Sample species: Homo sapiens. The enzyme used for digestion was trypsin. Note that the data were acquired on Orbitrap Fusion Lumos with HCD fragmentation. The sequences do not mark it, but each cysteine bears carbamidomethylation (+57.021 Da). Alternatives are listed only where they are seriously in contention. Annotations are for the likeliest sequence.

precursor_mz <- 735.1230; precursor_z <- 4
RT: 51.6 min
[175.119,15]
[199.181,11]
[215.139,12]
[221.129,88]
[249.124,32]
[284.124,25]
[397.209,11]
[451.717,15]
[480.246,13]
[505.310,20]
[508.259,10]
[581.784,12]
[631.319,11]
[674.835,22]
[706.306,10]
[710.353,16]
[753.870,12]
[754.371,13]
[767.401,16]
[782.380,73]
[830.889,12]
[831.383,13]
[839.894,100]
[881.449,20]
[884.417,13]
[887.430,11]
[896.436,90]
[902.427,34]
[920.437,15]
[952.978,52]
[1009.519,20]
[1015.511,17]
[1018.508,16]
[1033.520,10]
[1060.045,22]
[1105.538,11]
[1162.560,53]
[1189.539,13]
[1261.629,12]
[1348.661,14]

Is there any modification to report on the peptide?
Negative.

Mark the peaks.
175.12 → y(1)
215.14 → int. IT
221.13 → a(2)
249.12 → b(2)
284.12 → int. PAD
397.21 → int. PADI
505.31 → y(4)
581.78 → y(10)(2+)
631.32 → y(11)(2+)
674.84 → y(12)(2+)
706.31 → b(7)
710.35 → y(13)(2+)
753.87 → y(14)(2+)
754.37 → y(14)(2+) iso1
767.40 → y(6)
782.38 → y(15)(2+)
830.89 → y(16)-H2O(2+)
831.38 → y(16)-NH3(2+)
839.89 → y(16)(2+)
881.45 → y(7)
887.43 → y(17)-H2O(2+)
896.44 → y(17)(2+)
902.43 → b(9)-H2O
920.44 → b(9)
952.98 → y(18)(2+)
1009.52 → y(19)(2+)
1015.51 → b(10)-H2O
1018.51 → y(8)
1033.52 → b(10)
1060.05 → y(20)(2+)
1105.54 → y(9)
1162.56 → y(10)
1261.63 → y(11)
1348.66 → y(12)

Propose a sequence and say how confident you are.
TFSSPADITILLDGSASVGSHNFDTTKR
Confidence: secure, 99%
Competing matches: none found

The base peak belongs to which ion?
The identity of the m/z 839.894 peak is y(16)(2+): the last 16 residues (DGSASVGSHNFDTTKR), charge 2+.

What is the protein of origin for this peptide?
Collagen alpha-1(VI) chain (COL6A1, P12109), residues 823 to 850.